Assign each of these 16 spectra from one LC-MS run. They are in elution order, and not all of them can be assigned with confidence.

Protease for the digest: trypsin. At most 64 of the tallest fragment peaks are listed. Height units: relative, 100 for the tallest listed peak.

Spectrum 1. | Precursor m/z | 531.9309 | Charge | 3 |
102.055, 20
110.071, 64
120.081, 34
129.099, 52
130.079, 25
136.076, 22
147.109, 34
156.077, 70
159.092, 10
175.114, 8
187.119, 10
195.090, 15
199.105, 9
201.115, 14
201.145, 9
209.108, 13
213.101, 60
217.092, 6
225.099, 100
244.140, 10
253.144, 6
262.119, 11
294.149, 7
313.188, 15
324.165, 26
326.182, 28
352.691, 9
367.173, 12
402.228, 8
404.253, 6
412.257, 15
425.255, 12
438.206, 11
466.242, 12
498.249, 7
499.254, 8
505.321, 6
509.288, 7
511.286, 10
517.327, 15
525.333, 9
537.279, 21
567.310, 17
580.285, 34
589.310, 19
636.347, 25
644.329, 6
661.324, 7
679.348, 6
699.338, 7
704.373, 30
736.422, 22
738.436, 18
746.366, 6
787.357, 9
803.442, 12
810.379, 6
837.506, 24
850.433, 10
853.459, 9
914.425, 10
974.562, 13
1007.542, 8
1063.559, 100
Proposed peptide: HTGAVNVSQEYLM(ox)K via the M+1 peak 75%
Ions assigned: 294.15 y2 | 699.34 y5 | 914.43 y7 | 367.17 b4 | 466.24 b5 | 580.29 b6 | 679.35 b7 | 810.38 y6-NH3 | 850.43 y7-CH4SO | 498.25 y8-H2O^2 | 102.06 imm(E) | 110.07 imm(H) | 136.08 imm(Y)

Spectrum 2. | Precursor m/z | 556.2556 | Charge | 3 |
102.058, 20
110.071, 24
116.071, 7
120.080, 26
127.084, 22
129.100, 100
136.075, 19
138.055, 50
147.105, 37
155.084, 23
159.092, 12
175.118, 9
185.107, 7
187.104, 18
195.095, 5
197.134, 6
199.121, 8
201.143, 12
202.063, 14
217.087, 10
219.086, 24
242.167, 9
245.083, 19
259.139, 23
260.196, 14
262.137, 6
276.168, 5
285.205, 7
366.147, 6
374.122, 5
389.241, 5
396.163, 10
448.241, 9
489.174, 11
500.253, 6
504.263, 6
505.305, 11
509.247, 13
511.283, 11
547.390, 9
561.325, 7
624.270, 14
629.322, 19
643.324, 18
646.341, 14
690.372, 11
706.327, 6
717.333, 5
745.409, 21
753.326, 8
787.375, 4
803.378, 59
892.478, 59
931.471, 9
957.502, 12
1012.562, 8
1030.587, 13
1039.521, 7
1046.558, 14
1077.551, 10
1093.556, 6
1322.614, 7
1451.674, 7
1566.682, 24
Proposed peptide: VDEEDFKPSDDELK via the M+1 peak 99%
Calculated mass: 1664.7417 Da
Bond coverage: 8 of 13
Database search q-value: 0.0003
Residues the ladder does not order: D2-E3, E4-F6, S9-D10, L13-K14
Ions assigned: 260.20 y2 | 389.24 y3 | 504.26 y4 | 706.33 y6 | 803.38 y7 | 931.47 y8 | 1322.61 y11 | 1566.68 y13 | 717.33 y12-H2O^2 | 120.08 imm(F)

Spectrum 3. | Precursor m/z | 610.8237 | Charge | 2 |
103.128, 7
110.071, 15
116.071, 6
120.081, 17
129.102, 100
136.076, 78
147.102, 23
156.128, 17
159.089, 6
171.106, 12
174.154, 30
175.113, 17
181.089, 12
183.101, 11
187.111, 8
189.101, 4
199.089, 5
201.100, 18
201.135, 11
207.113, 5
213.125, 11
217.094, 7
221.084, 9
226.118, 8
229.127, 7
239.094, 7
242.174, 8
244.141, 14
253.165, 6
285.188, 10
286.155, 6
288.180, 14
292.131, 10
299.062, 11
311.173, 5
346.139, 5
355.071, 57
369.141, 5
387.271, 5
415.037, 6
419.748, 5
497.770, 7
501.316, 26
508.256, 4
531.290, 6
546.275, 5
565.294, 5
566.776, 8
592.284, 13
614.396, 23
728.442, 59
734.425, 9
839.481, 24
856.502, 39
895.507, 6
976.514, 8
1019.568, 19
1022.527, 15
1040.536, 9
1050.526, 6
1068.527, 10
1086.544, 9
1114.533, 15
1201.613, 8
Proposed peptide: EAYQNINVLR via the M+1 peak 99%
Calculated mass: 1218.6357 Da
Bond coverage: 6 of 9
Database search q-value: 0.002
Residues the ladder does not order: E1-A2, V8-R10
Ions assigned: 387.27 y3 | 501.32 y4 | 614.40 y5 | 728.44 y6 | 856.50 y7 | 1019.57 y8 | 839.48 y7-NH3 | 346.14 b3-H2O | 136.08 imm(Y)

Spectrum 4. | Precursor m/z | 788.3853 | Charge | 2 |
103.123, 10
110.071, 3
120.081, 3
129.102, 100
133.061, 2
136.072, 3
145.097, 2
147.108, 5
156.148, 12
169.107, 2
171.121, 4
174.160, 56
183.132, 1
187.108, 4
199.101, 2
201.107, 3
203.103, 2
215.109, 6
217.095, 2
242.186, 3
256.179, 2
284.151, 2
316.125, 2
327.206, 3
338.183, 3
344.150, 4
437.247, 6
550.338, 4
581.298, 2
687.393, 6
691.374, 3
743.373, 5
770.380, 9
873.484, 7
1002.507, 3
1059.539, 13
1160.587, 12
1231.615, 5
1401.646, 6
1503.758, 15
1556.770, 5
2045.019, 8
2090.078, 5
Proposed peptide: VDEATGEWHIVYR via the M+1 peak 99%
Calculated mass: 1573.7525 Da
Bond coverage: 9 of 12
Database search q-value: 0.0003
Residues the ladder does not order: V1-E3, Y12-R13
Ions assigned: 338.18 y2 | 437.25 y3 | 550.34 y4 | 687.39 y5 | 873.48 y6 | 1002.51 y7 | 1059.54 y8 | 1160.59 y9 | 1231.62 y10 | 344.15 b3 | 187.11 a2 | 110.07 imm(H)

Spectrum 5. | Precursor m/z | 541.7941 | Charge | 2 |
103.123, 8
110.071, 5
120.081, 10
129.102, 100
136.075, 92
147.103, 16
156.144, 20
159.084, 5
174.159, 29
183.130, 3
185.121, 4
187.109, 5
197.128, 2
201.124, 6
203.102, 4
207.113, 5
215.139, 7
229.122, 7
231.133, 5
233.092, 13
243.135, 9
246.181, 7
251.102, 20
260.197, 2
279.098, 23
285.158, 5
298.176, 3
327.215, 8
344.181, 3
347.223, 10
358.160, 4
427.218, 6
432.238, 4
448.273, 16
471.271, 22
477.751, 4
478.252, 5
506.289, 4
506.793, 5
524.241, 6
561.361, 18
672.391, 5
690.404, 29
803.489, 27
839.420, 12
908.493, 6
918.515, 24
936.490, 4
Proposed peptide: YDIEITTVK via the M+1 peak 99%
Calculated mass: 1080.5703 Da
Bond coverage: 6 of 8
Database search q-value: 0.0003
Residues the ladder does not order: V8-K9
Ions assigned: 246.18 y2 | 448.27 y4 | 561.36 y5 | 690.40 y6 | 803.49 y7 | 918.52 y8 | 279.10 b2 | 129.10 y1-H2O | 672.39 y6-H2O | 251.10 a2 | 197.13 internal IT-H2O | 201.12 internal TV | 203.10 internal TT | 215.14 internal IT | 243.14 internal IE | 344.18 internal EIT | 358.16 internal DIE | 136.08 imm(Y)

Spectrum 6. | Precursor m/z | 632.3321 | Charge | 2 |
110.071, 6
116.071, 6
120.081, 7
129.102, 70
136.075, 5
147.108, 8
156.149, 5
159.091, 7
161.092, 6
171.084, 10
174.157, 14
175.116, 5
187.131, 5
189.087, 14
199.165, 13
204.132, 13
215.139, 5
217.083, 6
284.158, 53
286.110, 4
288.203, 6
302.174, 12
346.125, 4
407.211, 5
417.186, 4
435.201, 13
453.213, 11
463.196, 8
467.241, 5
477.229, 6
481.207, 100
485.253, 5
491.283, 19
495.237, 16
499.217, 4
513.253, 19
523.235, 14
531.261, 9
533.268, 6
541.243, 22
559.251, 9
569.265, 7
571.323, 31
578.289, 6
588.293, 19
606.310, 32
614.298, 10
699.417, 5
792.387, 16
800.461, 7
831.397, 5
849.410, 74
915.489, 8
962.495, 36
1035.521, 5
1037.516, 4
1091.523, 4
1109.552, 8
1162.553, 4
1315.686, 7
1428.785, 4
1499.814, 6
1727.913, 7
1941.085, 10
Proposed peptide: STIIGWN(deam)STVGK 99%
Calculated mass: 1262.6507 Da
Bond coverage: 7 of 11
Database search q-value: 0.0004
Residues the ladder does not order: S1-T2, S8-V10, G11-K12
Ions assigned: 204.13 y2 | 491.28 y5 | 606.31 y6 | 792.39 y7 | 849.41 y8 | 962.50 y9 | 189.09 b2 | 302.17 b3 | 129.10 y1-H2O | 831.40 y8-H2O | 284.16 b3-H2O | 161.09 a2 | 159.09 imm(W)

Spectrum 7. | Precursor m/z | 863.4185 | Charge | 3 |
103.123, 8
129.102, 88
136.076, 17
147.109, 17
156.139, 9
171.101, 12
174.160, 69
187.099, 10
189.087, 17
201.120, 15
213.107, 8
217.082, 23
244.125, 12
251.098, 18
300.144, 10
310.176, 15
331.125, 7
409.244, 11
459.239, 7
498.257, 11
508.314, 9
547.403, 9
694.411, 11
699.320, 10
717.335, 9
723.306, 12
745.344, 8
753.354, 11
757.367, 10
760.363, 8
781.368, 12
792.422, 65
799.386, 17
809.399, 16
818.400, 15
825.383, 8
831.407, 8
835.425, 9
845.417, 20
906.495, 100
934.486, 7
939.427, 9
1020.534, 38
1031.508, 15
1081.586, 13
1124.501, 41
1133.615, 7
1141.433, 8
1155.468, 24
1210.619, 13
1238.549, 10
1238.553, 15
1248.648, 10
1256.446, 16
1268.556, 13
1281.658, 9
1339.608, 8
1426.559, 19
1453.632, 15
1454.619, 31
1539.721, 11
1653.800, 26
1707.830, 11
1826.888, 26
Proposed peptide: SENPSAHPDGYLADINPDSVVVYK via the M+1 peak 99%
Calculated mass: 2586.2238 Da
Bond coverage: 13 of 23
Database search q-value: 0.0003
Residues the ladder does not order: S1-E2, P4-H7, P8-Y11, P17-D18, S19-V20, Y23-K24
Ions assigned: 310.18 y2 | 409.24 y3 | 508.31 y4 | 694.41 y6 | 906.50 y8 | 1020.53 y9 | 1133.62 y10 | 1248.65 y11 | 217.08 b2 | 331.13 b3 | 723.31 b7 | 1155.47 b11 | 1268.56 b12 | 1454.62 b14 | 129.10 y1-H2O | 792.42 y7-NH3 | 189.09 a2 | 498.26 internal PDSVV | 136.08 imm(Y)

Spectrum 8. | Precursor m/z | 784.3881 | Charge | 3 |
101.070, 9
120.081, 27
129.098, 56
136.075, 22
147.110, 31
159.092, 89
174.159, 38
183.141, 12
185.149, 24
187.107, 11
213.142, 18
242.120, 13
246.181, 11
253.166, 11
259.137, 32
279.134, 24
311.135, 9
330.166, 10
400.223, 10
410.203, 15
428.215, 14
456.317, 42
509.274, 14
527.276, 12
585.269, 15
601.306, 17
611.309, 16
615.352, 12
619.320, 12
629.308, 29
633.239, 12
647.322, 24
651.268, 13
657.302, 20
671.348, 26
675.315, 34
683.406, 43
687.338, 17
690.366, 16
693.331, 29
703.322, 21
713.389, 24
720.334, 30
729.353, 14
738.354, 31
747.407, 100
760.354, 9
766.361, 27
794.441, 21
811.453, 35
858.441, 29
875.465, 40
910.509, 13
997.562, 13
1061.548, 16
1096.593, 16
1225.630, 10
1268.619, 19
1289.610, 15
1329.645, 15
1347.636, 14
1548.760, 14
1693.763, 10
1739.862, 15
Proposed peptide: GPSSVVITGDFDNWQGSM(ox)PLVK via the M+1 peak 90%
Calculated mass: 2349.1311 Da
Bond coverage: 8 of 21
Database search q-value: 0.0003
Residues the ladder does not order: G1-V5, I7-N13, G16-M18, P19-L20
Ions assigned: 147.11 y1 | 246.18 y2 | 456.32 y4 | 747.41 y7 | 875.47 y8 | 1061.55 y9 | 428.22 b5 | 527.28 b6 | 1289.61 b13 | 683.41 y7-CH4SO | 858.44 y8-NH3 | 1693.76 y15-NH3 | 311.14 b4-H2O | 410.20 b5-H2O | 509.27 b6-H2O | 101.07 imm(Q) | 120.08 imm(F) | 159.09 imm(W)

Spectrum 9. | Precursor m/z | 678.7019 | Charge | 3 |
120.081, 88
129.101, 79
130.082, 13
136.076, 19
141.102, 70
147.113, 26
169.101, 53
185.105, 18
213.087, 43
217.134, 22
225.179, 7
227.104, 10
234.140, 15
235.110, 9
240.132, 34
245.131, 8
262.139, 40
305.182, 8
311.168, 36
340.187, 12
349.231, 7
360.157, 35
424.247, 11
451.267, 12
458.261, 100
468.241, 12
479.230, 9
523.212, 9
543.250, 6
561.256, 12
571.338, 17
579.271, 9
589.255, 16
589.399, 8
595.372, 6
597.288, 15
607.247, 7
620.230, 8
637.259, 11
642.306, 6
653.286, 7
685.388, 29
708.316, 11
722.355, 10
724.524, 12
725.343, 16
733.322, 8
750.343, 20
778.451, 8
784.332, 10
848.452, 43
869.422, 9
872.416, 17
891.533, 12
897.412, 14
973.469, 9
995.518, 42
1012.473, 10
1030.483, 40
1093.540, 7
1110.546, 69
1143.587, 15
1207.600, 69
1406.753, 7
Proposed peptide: (+26)-AAAALKPELLGTFQEYASK 90%
Calculated mass: 2033.0833 Da
Bond coverage: 13 of 18
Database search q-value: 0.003
Residues the ladder does not order: A1-A3, K6-E8, A17-S18
Ions assigned: 147.11 y1 | 305.18 y3 | 468.24 y4 | 597.29 y5 | 725.34 y6 | 872.42 y7 | 973.47 y8 | 1030.48 y9 | 1143.59 y10 | 240.13 b3 | 311.17 b4 | 424.25 b5 | 778.45 b8 | 891.53 b9 | 129.10 y1-H2O | 579.27 y5-H2O | 708.32 y6-NH3 | 1012.47 y9-H2O | 141.10 a2 | 340.19 internal PEL | 120.08 imm(F) | 136.08 imm(Y)

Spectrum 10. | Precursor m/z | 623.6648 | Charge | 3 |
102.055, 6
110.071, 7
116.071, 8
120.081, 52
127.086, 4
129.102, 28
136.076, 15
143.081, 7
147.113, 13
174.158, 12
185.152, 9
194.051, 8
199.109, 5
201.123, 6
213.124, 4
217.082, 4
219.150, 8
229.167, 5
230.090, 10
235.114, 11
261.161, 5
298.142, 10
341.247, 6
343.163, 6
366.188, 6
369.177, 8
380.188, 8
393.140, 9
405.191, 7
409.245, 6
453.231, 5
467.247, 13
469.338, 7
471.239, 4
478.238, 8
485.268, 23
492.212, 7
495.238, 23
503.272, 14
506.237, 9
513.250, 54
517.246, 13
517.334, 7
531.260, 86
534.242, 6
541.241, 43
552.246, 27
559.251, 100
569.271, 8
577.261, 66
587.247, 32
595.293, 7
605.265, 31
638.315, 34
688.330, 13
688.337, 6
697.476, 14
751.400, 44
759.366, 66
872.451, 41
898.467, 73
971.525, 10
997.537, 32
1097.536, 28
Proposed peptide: FKDPEAAIVFINDYVK 99%
Calculated mass: 1867.9720 Da
Bond coverage: 8 of 15
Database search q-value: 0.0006
Peptide ends: one end was not made by the enzyme
Residues the ladder does not order: F1-A6, N12-D13, Y14-V15
Ions assigned: 147.11 y1 | 409.25 y3 | 638.32 y5 | 751.40 y6 | 898.47 y7 | 997.54 y8 | 688.33 b6 | 759.37 b7 | 380.19 b7^2 | 872.45 b8 | 971.53 b9 | 129.10 y1-H2O | 298.14 internal PEA | 343.16 internal IND | 369.18 internal PEAA | 393.14 internal NDY | 492.21 internal NDYV | 102.06 imm(E) | 120.08 imm(F) | 136.08 imm(Y)

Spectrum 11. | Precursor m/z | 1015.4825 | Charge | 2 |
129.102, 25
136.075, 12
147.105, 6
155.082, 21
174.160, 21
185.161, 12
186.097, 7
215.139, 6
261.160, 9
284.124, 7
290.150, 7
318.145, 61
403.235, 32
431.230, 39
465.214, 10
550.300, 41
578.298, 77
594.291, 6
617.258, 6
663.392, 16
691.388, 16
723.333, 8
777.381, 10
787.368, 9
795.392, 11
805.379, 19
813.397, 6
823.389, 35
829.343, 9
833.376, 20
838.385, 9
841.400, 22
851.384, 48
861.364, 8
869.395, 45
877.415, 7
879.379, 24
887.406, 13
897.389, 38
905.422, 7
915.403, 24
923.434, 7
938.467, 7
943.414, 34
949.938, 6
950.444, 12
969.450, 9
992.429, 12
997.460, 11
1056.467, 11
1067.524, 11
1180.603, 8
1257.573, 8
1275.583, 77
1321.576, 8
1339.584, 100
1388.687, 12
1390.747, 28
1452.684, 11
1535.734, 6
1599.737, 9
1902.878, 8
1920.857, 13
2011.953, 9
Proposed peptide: PGYIFIPADFADEM(ox)VSNK 99%
Calculated mass: 2028.9503 Da
Bond coverage: 9 of 17
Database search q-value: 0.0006
Residues the ladder does not order: P1-G2, P7-D9, F10-D12, M14-S16, N17-K18
Ions assigned: 261.16 y2 | 594.29 y5 | 723.33 y6 | 1056.47 y9 | 1339.58 y12 | 1599.74 y14 | 155.08 b2 | 318.15 b3 | 431.23 b4 | 578.30 b5 | 691.39 b6 | 129.10 y1-H2O | 1275.58 y12-CH4SO | 1321.58 y12-H2O | 1535.73 y14-CH4SO | 290.15 a3 | 403.24 a4 | 550.30 a5 | 663.39 a6 | 284.12 internal PAD | 617.26 internal PADFAD | 136.08 imm(Y)

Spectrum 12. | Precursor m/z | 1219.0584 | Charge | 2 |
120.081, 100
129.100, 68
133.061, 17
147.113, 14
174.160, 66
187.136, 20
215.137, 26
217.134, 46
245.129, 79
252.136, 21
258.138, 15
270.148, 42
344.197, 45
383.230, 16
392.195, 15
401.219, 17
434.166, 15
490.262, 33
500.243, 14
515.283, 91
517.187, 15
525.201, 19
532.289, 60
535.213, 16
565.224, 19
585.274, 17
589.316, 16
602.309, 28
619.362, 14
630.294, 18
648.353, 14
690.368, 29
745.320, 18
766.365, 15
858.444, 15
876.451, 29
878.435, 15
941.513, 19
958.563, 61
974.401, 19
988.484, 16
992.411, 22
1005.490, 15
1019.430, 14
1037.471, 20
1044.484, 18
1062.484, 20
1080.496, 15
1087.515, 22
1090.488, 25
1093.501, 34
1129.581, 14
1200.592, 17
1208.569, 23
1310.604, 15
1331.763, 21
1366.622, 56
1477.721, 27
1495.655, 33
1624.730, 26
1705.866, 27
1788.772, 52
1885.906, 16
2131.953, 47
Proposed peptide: GVFPFVYDESSDSEWTVDVEK via the M+2 peak 85%
Calculated mass: 2434.0853 Da
Bond coverage: 8 of 20
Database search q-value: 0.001
Residues the ladder does not order: G1-F3, F5-V6, Y7-S13, V17-E20
Ions assigned: 147.11 y1 | 589.32 y5 | 690.37 y6 | 876.45 y7 | 1005.49 y8 | 1788.77 y15 | 2131.95 y18 | 401.22 b4 | 858.44 y7-H2O | 129.10 a2 | 344.20 internal VFP | 392.20 internal FPF | 120.08 imm(F)

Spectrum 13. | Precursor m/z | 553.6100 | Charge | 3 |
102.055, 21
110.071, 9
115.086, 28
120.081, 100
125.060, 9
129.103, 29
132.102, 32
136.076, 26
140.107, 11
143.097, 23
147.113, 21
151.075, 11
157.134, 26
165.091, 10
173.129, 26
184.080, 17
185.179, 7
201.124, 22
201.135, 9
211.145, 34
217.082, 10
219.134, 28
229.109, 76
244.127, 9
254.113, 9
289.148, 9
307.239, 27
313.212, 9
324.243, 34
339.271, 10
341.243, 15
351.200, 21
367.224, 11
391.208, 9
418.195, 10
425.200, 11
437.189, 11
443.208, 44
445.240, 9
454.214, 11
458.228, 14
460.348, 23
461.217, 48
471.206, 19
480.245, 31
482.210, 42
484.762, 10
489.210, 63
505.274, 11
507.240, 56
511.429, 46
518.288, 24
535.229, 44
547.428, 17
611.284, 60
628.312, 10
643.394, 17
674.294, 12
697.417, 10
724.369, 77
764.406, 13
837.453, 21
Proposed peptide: AADSLTDFLIMEGFK via the M+1 peak 99%
Calculated mass: 1656.8069 Da
Bond coverage: 8 of 14
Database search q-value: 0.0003
Residues the ladder does not order: A1-L5, T6-D7, G13-F14
Ions assigned: 147.11 y1 | 351.20 y3 | 480.25 y4 | 611.28 y5 | 724.37 y6 | 837.45 y7 | 458.23 b5 | 674.29 b7 | 129.10 y1-H2O | 115.09 a2 | 102.06 imm(E) | 120.08 imm(F)

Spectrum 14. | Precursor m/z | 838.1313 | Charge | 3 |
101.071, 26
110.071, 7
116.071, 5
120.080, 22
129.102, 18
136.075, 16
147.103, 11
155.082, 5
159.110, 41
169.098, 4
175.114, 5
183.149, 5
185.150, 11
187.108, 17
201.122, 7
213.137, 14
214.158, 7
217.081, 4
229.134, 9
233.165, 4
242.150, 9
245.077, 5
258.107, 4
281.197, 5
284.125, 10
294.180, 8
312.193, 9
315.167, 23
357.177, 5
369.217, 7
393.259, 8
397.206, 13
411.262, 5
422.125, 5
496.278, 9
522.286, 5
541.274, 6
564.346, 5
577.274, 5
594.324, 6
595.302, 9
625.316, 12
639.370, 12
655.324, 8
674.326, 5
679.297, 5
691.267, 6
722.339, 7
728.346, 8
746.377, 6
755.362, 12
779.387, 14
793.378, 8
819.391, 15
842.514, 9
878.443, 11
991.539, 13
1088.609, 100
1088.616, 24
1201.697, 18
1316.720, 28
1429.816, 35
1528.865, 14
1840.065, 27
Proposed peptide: SVQLDEPTLVLDLPAEVQAAFKK via the M+1 peak 90%
Calculated mass: 2510.3632 Da
Bond coverage: 10 of 22
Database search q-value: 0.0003
Residues the ladder does not order: S1-V2, L4-E6, P7-L9, A15-Q18, A19-K23
Ions assigned: 564.35 y5 | 991.54 y9 | 496.28 y9^2 | 1088.61 y10 | 1201.70 y11 | 1316.72 y12 | 1429.82 y13 | 1528.87 y14 | 1840.07 y17 | 187.11 b2 | 315.17 b3 | 129.10 y1-H2O | 169.10 b2-H2O | 159.11 a2 | 217.08 internal DE-CO | 242.15 internal QL | 245.08 internal DE | 294.18 internal PTL-H2O | 312.19 internal PTL | 357.18 internal QLD | 397.21 internal DLPA | 411.26 internal PTLV | 639.37 internal PTLVLD | 101.07 imm(Q) | 120.08 imm(F)

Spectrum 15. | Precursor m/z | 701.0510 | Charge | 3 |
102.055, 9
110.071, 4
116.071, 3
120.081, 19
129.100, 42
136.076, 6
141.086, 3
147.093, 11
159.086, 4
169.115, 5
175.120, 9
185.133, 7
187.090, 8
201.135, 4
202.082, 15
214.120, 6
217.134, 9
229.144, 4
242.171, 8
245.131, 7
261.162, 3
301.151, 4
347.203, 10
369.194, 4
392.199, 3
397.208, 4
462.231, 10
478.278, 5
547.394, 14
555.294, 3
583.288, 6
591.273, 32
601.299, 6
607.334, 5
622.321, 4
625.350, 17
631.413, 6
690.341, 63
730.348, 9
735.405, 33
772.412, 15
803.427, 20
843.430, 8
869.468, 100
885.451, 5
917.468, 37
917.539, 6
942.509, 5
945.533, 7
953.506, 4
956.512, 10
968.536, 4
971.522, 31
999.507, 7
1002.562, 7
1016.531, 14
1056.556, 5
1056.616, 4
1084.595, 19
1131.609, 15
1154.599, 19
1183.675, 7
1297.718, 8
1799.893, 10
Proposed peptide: LPLPADQPIGEVPFFFGVR via the M+2 peak 99%
Calculated mass: 2098.1251 Da
Bond coverage: 9 of 18
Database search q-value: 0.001
Residues the ladder does not order: L1-Q7, P8-I9, F16-V18
Ions assigned: 175.12 y1 | 478.28 y4 | 625.35 y5 | 772.41 y6 | 869.47 y7 | 968.54 y8 | 1154.60 y10 | 735.41 b7 | 945.53 b9 | 1002.56 b10 | 1131.61 b11 | 392.20 internal PFF | 397.21 internal LPAD | 622.32 internal PLPADQ | 102.06 imm(E) | 120.08 imm(F)
Likely interfering peptide: IKPGMTLTEIVNIVEDATR (3+, m/z 700.72): 347.20 y3 | 462.23 y4 | 591.27 y5 | 690.34 y6 | 803.43 y7 | 917.47 y8 | 971.52 b9 | 1016.53 y9 | 1183.68 b11 | 1297.72 b12

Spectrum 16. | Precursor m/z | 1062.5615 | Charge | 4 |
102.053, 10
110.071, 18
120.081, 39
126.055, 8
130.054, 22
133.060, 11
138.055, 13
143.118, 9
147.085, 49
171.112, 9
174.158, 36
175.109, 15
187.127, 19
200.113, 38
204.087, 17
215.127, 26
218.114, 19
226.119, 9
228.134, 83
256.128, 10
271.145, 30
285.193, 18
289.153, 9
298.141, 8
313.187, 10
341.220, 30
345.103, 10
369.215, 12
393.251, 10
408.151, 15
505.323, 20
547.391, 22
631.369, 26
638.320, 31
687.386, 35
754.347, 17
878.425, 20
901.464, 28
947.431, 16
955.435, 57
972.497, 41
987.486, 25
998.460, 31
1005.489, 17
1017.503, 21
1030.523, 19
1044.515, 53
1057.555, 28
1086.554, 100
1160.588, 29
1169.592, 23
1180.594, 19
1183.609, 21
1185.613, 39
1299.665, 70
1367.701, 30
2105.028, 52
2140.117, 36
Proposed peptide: LNTDIKFGETGGLGGTLLVLTGIETEERALDTAHEHPNPK via the M+3 peak 60%
Ions assigned: 1030.52 y9 | 987.49 y17^2 | 228.13 b2 | 1057.56 prec-NH3^4 | 110.07 imm(H) | 120.08 imm(F)